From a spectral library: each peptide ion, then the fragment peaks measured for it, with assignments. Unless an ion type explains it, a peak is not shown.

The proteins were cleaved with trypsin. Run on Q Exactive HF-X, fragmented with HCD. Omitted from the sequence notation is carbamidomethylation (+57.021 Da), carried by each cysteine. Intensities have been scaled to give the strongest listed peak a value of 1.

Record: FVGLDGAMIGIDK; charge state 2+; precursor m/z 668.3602
120.083   0.64 = immonium F
147.115   0.13 = y1
219.152   1.00 = a2
247.147   0.29 = b2
262.143   0.08 = y2
304.169   0.27 = b3
432.251   0.21 = y4
545.337   0.11 = y5
676.377   0.09 = y6
804.439   0.19 = y8
919.466   0.31 = y9
1089.575   0.57 = y11
Confidence: 0.99